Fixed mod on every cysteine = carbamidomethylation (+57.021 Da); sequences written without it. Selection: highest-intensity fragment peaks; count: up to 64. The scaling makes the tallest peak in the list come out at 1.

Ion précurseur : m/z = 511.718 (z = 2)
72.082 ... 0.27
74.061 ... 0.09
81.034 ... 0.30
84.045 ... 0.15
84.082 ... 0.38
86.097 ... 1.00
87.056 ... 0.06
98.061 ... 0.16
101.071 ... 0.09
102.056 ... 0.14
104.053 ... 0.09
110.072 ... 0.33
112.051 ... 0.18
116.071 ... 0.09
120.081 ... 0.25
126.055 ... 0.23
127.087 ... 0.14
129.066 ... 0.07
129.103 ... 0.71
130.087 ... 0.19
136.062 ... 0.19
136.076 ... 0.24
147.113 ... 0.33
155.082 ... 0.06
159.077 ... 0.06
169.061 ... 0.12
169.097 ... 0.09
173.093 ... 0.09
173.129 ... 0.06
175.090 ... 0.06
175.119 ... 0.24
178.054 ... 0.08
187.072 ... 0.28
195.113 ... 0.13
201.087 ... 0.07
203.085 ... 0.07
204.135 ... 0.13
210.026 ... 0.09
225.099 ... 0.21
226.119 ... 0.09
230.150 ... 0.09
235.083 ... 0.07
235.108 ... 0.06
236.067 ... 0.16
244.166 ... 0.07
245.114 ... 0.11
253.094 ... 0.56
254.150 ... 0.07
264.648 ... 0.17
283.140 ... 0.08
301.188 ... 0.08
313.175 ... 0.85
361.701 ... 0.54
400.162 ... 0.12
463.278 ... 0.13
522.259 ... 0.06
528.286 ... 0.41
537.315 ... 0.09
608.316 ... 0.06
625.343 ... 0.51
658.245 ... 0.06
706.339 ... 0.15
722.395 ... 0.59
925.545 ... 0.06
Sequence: DHFEEAM[Oxidation]K
Certainty: secure, 98%
Next best: none found
Modified residues: oxidation on M7 | Calculated mass: 1021.4175 Da | Measured neutral mass: 1021.421 Da | Stretches of unproven order: D1-H2, A6-M7
Annotation: 147.113: y1, 253.094: b2, 400.162: b3, 658.245: b5, 129.103: y1-H2O, 130.087: y1-NH3, 230.150: y2-CH4SO, 301.188: y3-CH4SO, 706.339: y6-CH4SO, 235.083: b2-H2O, 225.099: a2, 84.045: immonium E-H2O, 84.082: immonium K-NH3, 102.056: immonium E, 104.053: immonium M, 110.072: immonium H, 120.081: immonium F

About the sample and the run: The sample was digested using trypsin. Run on Q Exactive, fragmented with HCD.